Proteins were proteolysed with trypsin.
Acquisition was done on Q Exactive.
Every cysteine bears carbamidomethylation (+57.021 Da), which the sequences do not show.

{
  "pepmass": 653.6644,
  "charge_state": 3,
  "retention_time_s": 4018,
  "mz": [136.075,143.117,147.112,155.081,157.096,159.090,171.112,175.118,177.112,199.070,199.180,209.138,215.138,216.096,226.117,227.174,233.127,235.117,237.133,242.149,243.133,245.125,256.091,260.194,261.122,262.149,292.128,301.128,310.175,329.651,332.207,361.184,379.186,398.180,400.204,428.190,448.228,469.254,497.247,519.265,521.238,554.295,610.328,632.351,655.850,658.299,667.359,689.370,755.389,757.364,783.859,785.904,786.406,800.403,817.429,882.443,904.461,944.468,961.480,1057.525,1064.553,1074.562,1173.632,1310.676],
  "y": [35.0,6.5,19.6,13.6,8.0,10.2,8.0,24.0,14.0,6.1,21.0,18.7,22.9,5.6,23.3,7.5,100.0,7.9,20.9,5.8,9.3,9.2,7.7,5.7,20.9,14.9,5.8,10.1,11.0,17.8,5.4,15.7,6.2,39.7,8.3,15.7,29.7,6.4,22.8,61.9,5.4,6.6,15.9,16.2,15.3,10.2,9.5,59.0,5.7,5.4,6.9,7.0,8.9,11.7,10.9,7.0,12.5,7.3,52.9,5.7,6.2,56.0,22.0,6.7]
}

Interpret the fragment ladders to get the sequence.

Precursor record: m/z 653.6644 | charge 3+ | neutral mass 1957.971 Da.

In the y series, reading runs from the C-terminus and begins at water plus a proton (19.018):
y1 175.118: +156.100 = R
y2 262.149: +87.031 = S
y3 448.228: +186.079 = W
y4 519.265: +71.037 = A
y5 632.351: +113.086 = L/I
y6 689.370: +57.019 = G
y7 817.429: +128.059 = Q
y8 904.461: +87.032 = S
y9 961.480: +57.019 = G
y10 1074.562: +113.082 = L/I
y11 1173.632: +99.070 = V
Going from the last y ion to the whole peptide (MH+): 785.35 = residues left unassigned

What the steps support is [gap 785.35]VLGSQGLAWSR; they leave the rest open. Read L as L or I.

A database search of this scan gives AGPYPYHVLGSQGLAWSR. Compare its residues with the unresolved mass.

AGPYPYH weighs 785.350, for the gap of 785.35.
Peptide mass: 1957.980 Da (calculated).

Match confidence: secure
Annotation:
175.12 → y1
262.15 → y2
448.23 → y3
519.27 → y4
632.35 → y5
689.37 → y6
817.43 → y7
904.46 → y8
961.48 → y9
1074.56 → y10
1173.63 → y11
655.85 → y12++
785.90 → y14++
944.47 → y17++
226.12 → b3
245.13 → y2-NH3
800.40 → y7-NH3
143.12 → LG-CO internal
155.08 → GP internal
171.11 → LG internal
209.14 → HV-CO internal
216.10 → SQ internal
233.13 → PY-CO internal
237.13 → HV internal
242.15 → GLA internal
261.12 → PY internal
301.13 → YH internal
398.18 → PYH internal
497.25 → PYHV internal
521.24 → PYPY internal
610.33 → PYHVL internal
658.30 → PYPYH internal
757.36 → PYPYHV internal
136.08 → Y immonium
159.09 → W immonium
786.41 → y14++ 13C